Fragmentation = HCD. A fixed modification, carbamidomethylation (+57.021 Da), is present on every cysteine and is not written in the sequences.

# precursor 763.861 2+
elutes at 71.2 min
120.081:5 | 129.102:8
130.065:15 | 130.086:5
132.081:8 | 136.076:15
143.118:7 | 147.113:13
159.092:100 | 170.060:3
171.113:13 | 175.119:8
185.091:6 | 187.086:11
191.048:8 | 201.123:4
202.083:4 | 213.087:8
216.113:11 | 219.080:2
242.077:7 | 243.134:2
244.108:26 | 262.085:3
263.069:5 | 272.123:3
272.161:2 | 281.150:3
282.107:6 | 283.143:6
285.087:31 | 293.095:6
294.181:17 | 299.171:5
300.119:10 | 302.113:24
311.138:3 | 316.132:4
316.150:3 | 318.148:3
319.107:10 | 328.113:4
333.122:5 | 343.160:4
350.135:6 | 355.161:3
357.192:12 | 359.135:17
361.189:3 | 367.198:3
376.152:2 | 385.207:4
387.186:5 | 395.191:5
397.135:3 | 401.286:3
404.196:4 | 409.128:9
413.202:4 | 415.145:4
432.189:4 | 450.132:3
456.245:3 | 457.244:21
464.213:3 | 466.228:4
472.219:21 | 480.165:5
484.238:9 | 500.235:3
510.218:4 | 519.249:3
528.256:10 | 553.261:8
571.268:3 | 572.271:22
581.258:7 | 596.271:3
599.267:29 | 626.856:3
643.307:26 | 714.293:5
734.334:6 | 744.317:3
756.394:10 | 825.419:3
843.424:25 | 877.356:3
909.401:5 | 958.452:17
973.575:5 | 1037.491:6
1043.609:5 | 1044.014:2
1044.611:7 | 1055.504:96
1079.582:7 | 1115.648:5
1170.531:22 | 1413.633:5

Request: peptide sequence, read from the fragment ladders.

With a charge of 2+, the precursor at m/z 763.861 amounts to 1525.707 Da as a neutral molecule.

Start at 19.018 (water plus a proton) and follow the y series from the C-terminus:
y1 147.113: +128.095 = K
y2 294.181: +147.068 = F
y3 457.244: +163.063 = Y
y4 572.271: +115.027 = D
y5 643.307: +71.036 = A
y6 756.394: +113.087 = L/I
y7 843.424: +87.030 = S
y8 958.452: +115.028 = D
y9 1055.504: +97.052 = P
y10 1170.531: +115.027 = D
y12 1413.633: +243.102 = a gap, perhaps D + K, or D + Q, or E + N, or G + W
Subtracting the last y ion from MH+: 113.08 = L/I

b series, read from the N-terminus, beginning at a proton (1.007):
b2 171.113: +170.106 = a gap, perhaps A + V, or G + L/I
b3 357.192: +186.079 = W
b4 472.219: +115.027 = D

The complement of y 1413.633 lies 57.02 from b 171.113: G

The peptide comes out as LGWDPDSLADYFK, calculated mass 1525.709 Da. Note that the steps do not separate L from I.

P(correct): 99%
Assigned peaks: F immonium (120.08), y1-H2O (129.10), y1-NH3 (130.09), Y immonium (136.08), a2 (143.12), y1 (147.11), W immonium (159.09), b2 (171.11), int(DP-CO) (185.09), int(SL) (201.12), int(DP) (213.09), int(GW-CO) (216.11), int(GW) (244.11), int(SLA) (272.16), int(PDS-H2O) (282.11), int(YF-CO) (283.14), y2 (294.18), int(PDS) (300.12), int(WD) (302.11), int(YF) (311.14), int(DSL) (316.15), int(DPD) (328.11), int(ADY) (350.14), b3 (357.19), int(GWD) (359.14), int(DSLA) (387.19), int(PDSL) (413.20), int(DPDS) (415.15), y3 (457.24), b4 (472.22), int(PDSLA) (484.24), y9-H2O 2+ (519.25), y9 2+ (528.26), y4 (572.27), int(PDSLAD) (599.27), y5 (643.31), y6 (756.39), y7-H2O (825.42), y7 (843.42), y8 (958.45), y9-H2O (1037.49), y9 (1055.50), y10 (1170.53), y12 (1413.63)